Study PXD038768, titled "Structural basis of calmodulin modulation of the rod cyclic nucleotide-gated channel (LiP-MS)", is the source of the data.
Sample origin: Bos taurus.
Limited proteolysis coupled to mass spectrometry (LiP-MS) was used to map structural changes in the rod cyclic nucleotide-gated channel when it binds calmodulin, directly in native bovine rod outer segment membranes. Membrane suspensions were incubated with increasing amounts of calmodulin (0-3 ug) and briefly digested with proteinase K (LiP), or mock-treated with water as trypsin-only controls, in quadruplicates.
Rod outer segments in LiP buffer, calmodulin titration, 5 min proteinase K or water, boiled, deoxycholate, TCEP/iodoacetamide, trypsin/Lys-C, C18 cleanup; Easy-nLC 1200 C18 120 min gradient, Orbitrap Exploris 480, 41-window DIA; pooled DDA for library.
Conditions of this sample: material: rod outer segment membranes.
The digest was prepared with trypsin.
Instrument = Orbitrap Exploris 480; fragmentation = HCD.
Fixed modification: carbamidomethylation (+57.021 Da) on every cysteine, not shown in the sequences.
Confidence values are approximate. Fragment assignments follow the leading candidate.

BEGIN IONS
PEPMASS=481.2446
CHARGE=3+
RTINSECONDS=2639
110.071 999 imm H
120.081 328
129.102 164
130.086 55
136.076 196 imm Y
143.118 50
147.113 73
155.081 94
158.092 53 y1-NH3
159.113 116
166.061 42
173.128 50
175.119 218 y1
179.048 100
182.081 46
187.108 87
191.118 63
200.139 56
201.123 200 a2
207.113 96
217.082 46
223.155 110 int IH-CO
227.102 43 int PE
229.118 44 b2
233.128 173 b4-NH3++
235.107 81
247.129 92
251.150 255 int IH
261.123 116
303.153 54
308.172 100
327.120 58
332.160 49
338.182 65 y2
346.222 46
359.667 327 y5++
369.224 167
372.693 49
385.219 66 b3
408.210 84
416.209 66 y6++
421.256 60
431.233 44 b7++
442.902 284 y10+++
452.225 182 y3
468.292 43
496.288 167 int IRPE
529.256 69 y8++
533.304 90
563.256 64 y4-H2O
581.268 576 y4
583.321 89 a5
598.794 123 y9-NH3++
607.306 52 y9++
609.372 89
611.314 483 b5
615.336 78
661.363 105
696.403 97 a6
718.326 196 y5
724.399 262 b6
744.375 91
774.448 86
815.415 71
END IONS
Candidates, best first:
  DIRPEIHENYR	near certain, 99%
Intensity explained: 64%
Bonds covered: 9 of 10
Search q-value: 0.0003
Measured neutral mass: 1440.712 Da
Residues the ladder does not order: P4-E5